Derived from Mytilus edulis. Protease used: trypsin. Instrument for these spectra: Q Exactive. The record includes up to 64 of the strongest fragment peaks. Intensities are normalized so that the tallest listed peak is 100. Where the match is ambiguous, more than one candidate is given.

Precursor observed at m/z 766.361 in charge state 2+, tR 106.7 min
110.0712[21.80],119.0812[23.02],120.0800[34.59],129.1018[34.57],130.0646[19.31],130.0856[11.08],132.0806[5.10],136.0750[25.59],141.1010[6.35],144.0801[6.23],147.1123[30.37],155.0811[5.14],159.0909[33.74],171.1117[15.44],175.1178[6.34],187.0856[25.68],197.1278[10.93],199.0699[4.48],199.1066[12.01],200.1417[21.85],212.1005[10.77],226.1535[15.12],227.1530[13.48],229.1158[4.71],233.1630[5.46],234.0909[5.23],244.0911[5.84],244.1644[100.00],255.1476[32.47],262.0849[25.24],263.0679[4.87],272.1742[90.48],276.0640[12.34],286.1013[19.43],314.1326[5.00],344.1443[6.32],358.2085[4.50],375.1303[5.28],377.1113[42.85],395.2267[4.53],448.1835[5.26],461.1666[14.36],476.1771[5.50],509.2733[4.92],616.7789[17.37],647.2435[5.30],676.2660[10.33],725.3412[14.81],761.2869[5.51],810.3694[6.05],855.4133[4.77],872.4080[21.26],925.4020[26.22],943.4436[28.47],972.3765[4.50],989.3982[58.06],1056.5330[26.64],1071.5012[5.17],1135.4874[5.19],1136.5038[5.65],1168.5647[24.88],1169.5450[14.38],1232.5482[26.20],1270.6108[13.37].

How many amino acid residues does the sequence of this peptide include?
13 residues in total.

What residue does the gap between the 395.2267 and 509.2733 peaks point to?
The two peaks differ by 114.0466; this matches asparagine (N), residue mass 114.0429.

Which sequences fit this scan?
TC[+57.0215]DVLAFSENFTK
How sure: almost certain, 99%
Close rivals: none

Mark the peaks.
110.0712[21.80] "?",119.0812[23.02] "?",120.0800[34.59] "imm. F",129.1018[34.57] "y1-18",130.0646[19.31] "?",130.0856[11.08] "y1-17",132.0806[5.10] "?",136.0750[25.59] "?",141.1010[6.35] "?",144.0801[6.23] "?",147.1123[30.37] "y1",155.0811[5.14] "?",159.0909[33.74] "?",171.1117[15.44] "?",175.1178[6.34] "?",187.0856[25.68] "?",197.1278[10.93] "?",199.0699[4.48] "?",199.1066[12.01] "?",200.1417[21.85] "?",212.1005[10.77] "?",226.1535[15.12] "?",227.1530[13.48] "?",229.1158[4.71] "?",233.1630[5.46] "?",234.0909[5.23] "a2",244.0911[5.84] "?",244.1644[100.00] "?",255.1476[32.47] "?",262.0849[25.24] "b2",263.0679[4.87] "?",272.1742[90.48] "?",276.0640[12.34] "?",286.1013[19.43] "?",314.1326[5.00] "?",344.1443[6.32] "?",358.2085[4.50] "?",375.1303[5.28] "int. C[+57.0215]DV",377.1113[42.85] "b3",395.2267[4.53] "y3",448.1835[5.26] "a4",461.1666[14.36] "?",476.1771[5.50] "b4",509.2733[4.92] "y4",616.7789[17.37] "?",647.2435[5.30] "?",676.2660[10.33] "?",725.3412[14.81] "y6",761.2869[5.51] "?",810.3694[6.05] "?",855.4133[4.77] "?",872.4080[21.26] "y7",925.4020[26.22] "?",943.4436[28.47] "y8",972.3765[4.50] "?",989.3982[58.06] "?",1056.5330[26.64] "y9",1071.5012[5.17] "?",1135.4874[5.19] "?",1136.5038[5.65] "?",1168.5647[24.88] "?",1169.5450[14.38] "?",1232.5482[26.20] "?",1270.6108[13.37] "y11".

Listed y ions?
y1, y3, y4, y6, y7, y8, y9 and y11.